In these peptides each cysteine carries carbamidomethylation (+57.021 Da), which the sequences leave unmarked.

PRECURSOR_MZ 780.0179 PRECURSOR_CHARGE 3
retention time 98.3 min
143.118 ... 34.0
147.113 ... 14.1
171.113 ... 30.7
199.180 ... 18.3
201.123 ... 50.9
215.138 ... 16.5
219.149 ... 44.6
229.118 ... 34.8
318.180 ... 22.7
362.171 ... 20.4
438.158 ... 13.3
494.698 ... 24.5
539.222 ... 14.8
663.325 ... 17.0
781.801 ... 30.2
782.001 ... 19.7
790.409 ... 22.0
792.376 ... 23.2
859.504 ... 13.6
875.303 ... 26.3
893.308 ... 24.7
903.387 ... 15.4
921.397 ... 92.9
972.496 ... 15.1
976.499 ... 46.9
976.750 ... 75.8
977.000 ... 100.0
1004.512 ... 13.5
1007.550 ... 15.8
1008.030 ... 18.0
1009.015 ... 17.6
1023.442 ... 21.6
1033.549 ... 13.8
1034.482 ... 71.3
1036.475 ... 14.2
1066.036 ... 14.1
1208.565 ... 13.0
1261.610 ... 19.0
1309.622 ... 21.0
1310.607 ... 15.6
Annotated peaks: 147.113 (y1+) | 921.397 (y8+) | 1034.482 (y9+) | 1261.610 (y11+) | 903.387 (y8-H2O+) | 875.303 (b8-H2O+)
Peptide: M(ox)AEDEAETIANLIEECGGLEK
Certainty: probable, 90%
Mods: oxidation on M1; Formula: C95H156N24O40S2; Explained intensity: 21%; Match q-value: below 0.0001

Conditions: Organism of origin: Bos taurus. Sample conditions: material: testes parenchyma. The digestion used trypsin. Fragment spectra were generated by HCD and measured on Q Exactive.